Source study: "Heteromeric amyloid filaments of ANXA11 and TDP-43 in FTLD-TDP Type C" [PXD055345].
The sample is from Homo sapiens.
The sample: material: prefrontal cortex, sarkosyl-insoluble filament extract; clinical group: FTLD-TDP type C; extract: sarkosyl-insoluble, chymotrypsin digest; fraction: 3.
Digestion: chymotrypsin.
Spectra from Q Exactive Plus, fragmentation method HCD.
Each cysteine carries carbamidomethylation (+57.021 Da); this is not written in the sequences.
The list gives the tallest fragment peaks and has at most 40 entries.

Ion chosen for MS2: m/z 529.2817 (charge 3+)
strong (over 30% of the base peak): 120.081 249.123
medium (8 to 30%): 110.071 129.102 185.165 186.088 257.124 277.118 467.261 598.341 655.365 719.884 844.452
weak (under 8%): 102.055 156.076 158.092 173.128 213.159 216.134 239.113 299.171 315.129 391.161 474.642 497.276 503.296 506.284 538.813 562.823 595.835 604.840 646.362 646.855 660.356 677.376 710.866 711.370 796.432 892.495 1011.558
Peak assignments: y2 +HT (257.124); y4 +PI (467.261); y7 +SNK (796.432); y9 +SK (1011.558); y9²⁺ (506.284); y10²⁺ +L (562.823); y11²⁺ +A (598.341); y12²⁺ +N (655.365); y13²⁺ +E (719.884); b2 +FE (277.118); b3 +N (391.161); y1-H2O (102.055); y2-H2O (239.113); y9-H2O²⁺ (497.276); y12-H2O²⁺ (646.362); y12-NH3²⁺ (646.855); y13-NH3²⁺ (711.370); a2 (249.123); int(NA-CO) (158.092); int(NA) (186.088); int(SK) (216.134); int(NAL) (299.171); int(ENA) (315.129); Imm-H (110.071); Imm-F (120.081)
Top candidate: FENALSKSNKPIHT
Estimated confidence: firm, 99%
Mods: none
Calculated mass: 1584.8260 Da
Matched intensity: 78%
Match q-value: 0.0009
Specificity: one end was not made by the enzyme
Residues the ladder does not order: S6-K7, S8-K10, P11-I12, H13-T14